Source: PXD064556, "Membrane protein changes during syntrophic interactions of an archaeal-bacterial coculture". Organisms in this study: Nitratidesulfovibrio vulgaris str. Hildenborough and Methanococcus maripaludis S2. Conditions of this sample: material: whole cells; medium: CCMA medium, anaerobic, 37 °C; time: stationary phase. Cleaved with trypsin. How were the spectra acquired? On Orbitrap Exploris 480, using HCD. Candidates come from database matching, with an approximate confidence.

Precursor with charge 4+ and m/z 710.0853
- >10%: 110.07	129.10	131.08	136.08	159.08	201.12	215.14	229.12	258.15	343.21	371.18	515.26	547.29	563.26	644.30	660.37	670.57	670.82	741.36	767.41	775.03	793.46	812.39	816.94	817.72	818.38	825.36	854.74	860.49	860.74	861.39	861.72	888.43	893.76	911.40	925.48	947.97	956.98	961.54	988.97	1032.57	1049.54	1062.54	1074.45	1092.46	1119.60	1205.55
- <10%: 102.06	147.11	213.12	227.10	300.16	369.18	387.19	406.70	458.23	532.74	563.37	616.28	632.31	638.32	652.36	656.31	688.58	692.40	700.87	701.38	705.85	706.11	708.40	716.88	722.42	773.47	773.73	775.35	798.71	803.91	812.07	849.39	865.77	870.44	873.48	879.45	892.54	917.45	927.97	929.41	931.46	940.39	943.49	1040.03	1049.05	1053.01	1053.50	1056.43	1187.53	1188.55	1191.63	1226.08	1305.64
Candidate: SAVEGASMKDLVFRDYKDFDMNGNK (strong)
Calculated monoisotopic mass: 2836.3160 Da | Cleavages seen: 15 of 24 | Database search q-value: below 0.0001 | Source protein: inorganic diphosphatase (ppaC, Q72BJ9) | Position in protein: 187-211 | Order taken from the database: S7-M8, L11-D15, Y16-K17, F19-D20, M21-G23
Assignments: 860.74 [y22^3]; 817.72 [y21^3]; 131.08 [y2^2]; 893.76 [y23^3]; 159.08 [b2]; 129.10 [y1-18]; 136.08 [immonium Y]; 670.82 [y23^4 13C]; 258.15 [b3]; 670.57 [y23^4]; 825.36 [y7]; 775.03 [y19^3]; 563.26 [y5]; 988.97 [y16^2]; 1053.01 [y17^2]; 940.39 [y8]; 300.16 [AVE internal]; 798.71 [y20^3]; 803.91 [b15^2]; 616.28 [y10^2]; 369.18 [b4-18]; 931.46 [y15^2]; 387.19 [b4]; 102.06 [immonium E]; 147.11 [y1]; 917.45 [y24^3]; 1226.08 [y21^2]; 1188.55 [y20-18^2]
Likely interfering peptide: ELEFHADSYLVTEKLHLAPEGDAPR/4 at m/z 710.11, with 343.21 [y3]; 515.26 [y5]; 644.30 [y6]; 656.31 [b5]; 741.36 [y7]; 812.39 [y8]; 925.48 [y9]; 929.41 [b8]; 1062.54 [y10]; 1092.46 [b9]; 1205.55 [b10]